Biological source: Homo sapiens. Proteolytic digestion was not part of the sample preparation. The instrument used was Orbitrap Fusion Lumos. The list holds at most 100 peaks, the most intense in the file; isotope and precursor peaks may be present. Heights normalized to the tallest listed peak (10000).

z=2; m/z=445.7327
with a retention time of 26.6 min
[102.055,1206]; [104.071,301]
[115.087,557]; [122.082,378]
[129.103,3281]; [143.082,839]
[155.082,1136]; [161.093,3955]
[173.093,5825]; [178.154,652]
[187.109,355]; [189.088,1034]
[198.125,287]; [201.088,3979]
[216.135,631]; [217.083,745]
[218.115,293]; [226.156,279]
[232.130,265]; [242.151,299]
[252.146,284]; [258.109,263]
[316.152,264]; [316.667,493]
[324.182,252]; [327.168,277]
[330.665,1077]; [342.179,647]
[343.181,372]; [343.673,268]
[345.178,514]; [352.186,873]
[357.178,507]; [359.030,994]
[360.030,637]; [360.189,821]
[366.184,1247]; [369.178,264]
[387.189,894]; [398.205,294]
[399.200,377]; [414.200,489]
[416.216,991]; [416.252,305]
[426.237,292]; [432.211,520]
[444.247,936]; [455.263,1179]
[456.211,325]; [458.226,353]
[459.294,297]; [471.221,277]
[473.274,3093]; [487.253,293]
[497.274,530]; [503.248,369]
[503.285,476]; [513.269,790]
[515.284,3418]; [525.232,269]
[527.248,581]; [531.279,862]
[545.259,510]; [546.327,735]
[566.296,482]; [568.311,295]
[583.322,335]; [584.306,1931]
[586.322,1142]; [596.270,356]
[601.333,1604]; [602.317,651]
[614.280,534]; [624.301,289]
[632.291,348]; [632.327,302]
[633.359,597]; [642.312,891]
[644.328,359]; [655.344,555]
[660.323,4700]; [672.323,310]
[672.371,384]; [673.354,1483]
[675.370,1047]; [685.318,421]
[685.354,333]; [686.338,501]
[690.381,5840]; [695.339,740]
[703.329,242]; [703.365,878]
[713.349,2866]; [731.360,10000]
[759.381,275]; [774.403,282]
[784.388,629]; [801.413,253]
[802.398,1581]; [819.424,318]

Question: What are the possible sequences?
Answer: AEGSSKIQA
Certainty: 0.99

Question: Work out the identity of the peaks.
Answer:
ion	m/z
E immonium	102.055
a(2)	173.093
b(2)	201.088
y(2)	218.115
b(3)	258.109
internal GSSK	360.189
internal SSKI	416.252
y(4)	459.294
y(5)	546.327
y(6)	633.359
b(7)-H2O	655.344
y(7)-H2O	672.371
b(7)	673.354
y(7)	690.381
b(8)-NH3	784.388
b(8)	801.413
y(8)-NH3	802.398
y(8)	819.424

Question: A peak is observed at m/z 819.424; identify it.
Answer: At m/z 819.424: y(8), corresponding to the last 8 residues (EGSSKIQA), charge 1+.

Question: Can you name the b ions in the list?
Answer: b2, b3, b7 and b8.